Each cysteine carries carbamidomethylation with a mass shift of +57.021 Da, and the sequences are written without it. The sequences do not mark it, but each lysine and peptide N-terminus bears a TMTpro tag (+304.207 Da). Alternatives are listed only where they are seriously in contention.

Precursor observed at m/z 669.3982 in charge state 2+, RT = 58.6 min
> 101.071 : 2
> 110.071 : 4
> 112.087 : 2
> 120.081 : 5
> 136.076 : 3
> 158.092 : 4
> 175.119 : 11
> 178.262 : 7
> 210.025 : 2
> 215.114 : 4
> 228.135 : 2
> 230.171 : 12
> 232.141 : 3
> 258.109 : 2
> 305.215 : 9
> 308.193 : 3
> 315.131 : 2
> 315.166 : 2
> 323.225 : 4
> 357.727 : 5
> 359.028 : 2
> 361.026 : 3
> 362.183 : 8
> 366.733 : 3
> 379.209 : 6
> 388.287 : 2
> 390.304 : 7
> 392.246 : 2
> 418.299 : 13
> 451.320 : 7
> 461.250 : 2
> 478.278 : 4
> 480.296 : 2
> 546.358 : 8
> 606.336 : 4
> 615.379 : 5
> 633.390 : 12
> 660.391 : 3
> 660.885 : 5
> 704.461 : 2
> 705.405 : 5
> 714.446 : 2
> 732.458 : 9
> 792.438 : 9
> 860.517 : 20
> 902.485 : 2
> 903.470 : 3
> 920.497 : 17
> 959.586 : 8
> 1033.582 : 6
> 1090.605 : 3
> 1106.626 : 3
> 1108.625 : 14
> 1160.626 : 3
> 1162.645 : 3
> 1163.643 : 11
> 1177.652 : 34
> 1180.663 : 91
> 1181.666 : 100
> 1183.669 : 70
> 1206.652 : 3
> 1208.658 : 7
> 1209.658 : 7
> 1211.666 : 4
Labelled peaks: 175.119: y1; 232.141: y2; 379.209: y3; 478.278: y4; 606.336: y5; 705.405: y6; 792.438: y7; 920.497: y8; 418.299: b1; 546.358: b2; 633.390: b3; 732.458: b4; 860.517: b5; 959.586: b6; 158.092: y1-NH3; 215.114: y2-NH3; 362.183: y3-NH3; 461.250: y4-NH3; 902.485: y8-H2O; 903.470: y8-NH3; 615.379: b3-H2O; 714.446: b4-H2O; 390.304: a1; 704.461: a4; 660.391: parent-H2O²⁺; 660.885: parent-NH3²⁺; 315.166: int QSV; 101.071: immonium Q; 112.087: immonium R-NH3; 120.081: immonium F; 305.215: cleaved tag
Peptide: LQSVQVFGR, confident
Modifications: only the fixed ones
Elemental formula: C54[13C]7H101N15[15N]2O16
Mass error: +2.3 ppm
Share of listed intensity explained: 32%
From protein: Small ribosomal subunit protein uS9 (Rps16, P14131)
Taxon: Mus musculus
Precursor neutral mass: 1336.782 Da
Residues the ladder does not order: none

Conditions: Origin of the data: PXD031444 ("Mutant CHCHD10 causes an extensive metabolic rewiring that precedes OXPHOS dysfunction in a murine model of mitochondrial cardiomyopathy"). Organism(s): Mus musculus. Conditions of this sample: material: heart. Digestion protease: trypsin. These are HCD spectra acquired on Orbitrap Fusion Lumos.